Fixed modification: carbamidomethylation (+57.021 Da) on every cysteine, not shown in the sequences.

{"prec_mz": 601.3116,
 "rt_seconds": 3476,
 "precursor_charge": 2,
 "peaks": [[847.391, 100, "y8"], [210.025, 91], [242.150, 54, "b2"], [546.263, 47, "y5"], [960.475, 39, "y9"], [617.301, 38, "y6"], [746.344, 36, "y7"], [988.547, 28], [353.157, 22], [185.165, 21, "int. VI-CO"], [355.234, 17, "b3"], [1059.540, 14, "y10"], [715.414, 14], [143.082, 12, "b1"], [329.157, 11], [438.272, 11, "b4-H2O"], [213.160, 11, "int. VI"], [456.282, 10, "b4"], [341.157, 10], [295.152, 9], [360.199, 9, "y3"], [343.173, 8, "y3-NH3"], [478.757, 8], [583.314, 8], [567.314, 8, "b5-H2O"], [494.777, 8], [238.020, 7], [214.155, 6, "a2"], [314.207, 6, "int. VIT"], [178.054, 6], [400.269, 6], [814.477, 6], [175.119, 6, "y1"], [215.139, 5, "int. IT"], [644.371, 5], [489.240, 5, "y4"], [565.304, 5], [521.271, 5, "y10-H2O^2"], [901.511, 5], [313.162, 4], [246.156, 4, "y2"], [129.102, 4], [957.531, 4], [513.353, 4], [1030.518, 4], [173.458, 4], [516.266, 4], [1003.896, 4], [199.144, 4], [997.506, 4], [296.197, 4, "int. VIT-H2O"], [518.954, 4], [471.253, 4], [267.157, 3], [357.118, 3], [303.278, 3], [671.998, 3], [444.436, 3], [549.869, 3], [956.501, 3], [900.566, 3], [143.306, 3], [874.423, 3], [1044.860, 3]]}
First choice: (carb)-VVITEAGENAR [0.90]
Elemental formula: C49H84N16O19
Calculated monoisotopic mass: 1200.6099 Da
Explained intensity: 59%
Measured neutral mass: 1200.609 Da

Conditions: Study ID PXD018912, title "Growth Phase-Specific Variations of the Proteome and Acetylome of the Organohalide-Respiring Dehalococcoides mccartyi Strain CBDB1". Origin (species): Dehalococcoides mccartyi CBDB1. The digesting enzyme was trypsin.